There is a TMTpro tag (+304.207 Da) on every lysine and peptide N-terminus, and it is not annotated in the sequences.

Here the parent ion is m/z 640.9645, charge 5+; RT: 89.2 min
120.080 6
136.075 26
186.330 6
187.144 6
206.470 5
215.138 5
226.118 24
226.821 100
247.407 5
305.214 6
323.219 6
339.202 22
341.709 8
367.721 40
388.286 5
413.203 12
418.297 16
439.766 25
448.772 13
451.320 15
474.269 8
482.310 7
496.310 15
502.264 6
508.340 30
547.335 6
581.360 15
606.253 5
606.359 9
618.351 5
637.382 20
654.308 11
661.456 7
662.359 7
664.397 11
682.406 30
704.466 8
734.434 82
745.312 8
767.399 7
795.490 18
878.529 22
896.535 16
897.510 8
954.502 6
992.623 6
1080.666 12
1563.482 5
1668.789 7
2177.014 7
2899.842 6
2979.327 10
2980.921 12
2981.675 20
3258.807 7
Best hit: IYTLTLAPSLDSATITPQIYPEGK
Chance of being right: 80%
Could also be: IYTLTLAPSLDSATITPQLYPEGK [20%]
Leucine and isoleucine cannot be told apart here.
Measured neutral mass: 3199.786 Da
Ion assignments for the first candidate:
y4 734.43
y4^2+ 367.72
y2 508.34
b3 682.41
immonium Y 136.08
internal-PQ 226.12
b5-H2O 878.53
internal-PQI 339.20
y3 637.38
b4 795.49
b5 896.54
b1 418.30
y1 451.32
b2 581.36
internal-PSLD 413.20
b7 1080.67
b3-H2O 664.40
internal-PQIY 502.26
internal-TL-CO 187.14
whole tag 305.21
internal-TL 215.14
y8^2+ 618.35

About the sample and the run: The protein sample was treated with trypsin for digestion. Acquisition instrument: Orbitrap Fusion Lumos.